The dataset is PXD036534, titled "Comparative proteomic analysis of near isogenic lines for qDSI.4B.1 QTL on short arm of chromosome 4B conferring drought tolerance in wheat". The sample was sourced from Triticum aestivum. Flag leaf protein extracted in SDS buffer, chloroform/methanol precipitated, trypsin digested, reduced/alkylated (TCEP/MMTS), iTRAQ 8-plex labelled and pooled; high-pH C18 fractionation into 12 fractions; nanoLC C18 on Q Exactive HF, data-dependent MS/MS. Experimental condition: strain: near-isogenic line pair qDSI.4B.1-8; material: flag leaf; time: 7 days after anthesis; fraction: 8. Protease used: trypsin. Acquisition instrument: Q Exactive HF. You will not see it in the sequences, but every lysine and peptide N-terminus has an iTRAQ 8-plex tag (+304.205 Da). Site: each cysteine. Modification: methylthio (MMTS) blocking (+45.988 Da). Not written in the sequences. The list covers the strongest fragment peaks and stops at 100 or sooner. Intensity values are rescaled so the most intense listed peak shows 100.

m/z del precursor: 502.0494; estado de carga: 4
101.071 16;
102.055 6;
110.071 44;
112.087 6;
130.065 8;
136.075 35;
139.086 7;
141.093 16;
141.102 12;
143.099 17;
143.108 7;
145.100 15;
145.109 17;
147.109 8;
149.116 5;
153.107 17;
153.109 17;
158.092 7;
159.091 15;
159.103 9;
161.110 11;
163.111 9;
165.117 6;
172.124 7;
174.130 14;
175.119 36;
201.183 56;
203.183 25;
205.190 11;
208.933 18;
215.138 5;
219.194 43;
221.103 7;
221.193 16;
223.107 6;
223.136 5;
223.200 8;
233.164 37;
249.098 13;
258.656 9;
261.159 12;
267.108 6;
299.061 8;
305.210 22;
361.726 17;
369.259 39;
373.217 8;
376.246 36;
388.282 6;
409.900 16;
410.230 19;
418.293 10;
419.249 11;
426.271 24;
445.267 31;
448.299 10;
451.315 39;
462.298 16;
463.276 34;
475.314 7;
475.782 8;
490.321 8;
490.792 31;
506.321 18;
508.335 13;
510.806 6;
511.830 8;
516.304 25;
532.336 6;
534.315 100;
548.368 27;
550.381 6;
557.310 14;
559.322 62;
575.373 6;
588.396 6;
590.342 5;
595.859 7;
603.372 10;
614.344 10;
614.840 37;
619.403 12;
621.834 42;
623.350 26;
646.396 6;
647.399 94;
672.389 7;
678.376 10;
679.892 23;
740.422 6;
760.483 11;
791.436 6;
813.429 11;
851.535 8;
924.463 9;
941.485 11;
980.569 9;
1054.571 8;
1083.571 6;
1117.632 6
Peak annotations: 101.071 -> Imm-Q | 102.055 -> Imm-E | 110.071 -> Imm-H | 112.087 -> Imm-R-NH3 | 249.098 -> int. HE-H2O | 267.108 -> int. HE | 305.210 -> tag ion | 373.217 -> y6^3 | 376.246 -> b1 | 426.271 -> y4^2 | 445.267 -> b2-H2O | 451.315 -> y1 | 463.276 -> b2 | 490.792 -> y5^2 | 506.321 -> a3 | 516.304 -> b3-H2O | 534.315 -> b3 | 548.368 -> y2 | 559.322 -> y6^2 | 614.344 -> y7-H2O^2 | 614.840 -> y7-NH3^2 | 619.403 -> a4 | 623.350 -> y7^2 | 647.399 -> b4 | 679.892 -> y8^2 | 760.483 -> b5 | 851.535 -> y4 | 980.569 -> y5 | 1117.632 -> y6
Peptide call: ASALIQHEFRPK (99%)
Modifications: only the fixed ones | Calculated mass: 2004.1730 Da | Mass error: -2.2 ppm | Cleavages seen: 10 of 11 | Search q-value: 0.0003 | Measured neutral mass: 2004.168 Da | Order not fixed by the main ion series: F9-R10